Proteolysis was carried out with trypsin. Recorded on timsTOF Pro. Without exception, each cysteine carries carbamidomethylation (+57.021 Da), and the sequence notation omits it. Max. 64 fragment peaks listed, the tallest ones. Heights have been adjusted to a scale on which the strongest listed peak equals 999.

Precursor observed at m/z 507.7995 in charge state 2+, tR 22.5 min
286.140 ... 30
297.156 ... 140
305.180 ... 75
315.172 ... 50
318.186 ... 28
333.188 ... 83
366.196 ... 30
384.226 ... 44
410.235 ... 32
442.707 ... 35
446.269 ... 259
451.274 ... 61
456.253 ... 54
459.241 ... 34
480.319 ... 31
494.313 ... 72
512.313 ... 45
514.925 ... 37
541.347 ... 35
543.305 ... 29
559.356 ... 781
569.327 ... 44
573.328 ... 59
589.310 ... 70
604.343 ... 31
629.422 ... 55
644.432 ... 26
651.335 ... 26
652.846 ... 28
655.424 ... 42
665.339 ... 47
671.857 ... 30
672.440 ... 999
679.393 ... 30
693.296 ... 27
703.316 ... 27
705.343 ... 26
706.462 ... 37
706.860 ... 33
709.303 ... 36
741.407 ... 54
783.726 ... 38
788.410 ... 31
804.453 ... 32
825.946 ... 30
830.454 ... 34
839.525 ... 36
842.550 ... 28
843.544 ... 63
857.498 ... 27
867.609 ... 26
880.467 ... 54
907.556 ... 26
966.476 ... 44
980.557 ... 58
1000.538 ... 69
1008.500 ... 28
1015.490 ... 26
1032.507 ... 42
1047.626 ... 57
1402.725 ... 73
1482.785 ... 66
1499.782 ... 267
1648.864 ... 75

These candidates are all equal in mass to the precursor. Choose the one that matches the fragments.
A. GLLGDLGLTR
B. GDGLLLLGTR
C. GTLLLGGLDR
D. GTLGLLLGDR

Candidate B, GDGLLLLGTR. The number of matched b and y ions is 4 for A, 7 for B, 0 for C and 1 for D.

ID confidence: 0.98
Peak identities: 333.188 [y3] | 446.269 [y4] | 559.356 [y5] | 672.440 [y6] | 842.550 [y8] | 456.253 [b5] | 569.327 [b6] | 315.172 [y3-H2O] | 541.347 [y5-H2O] | 655.424 [y6-NH3] | 286.140 [internal-DGL]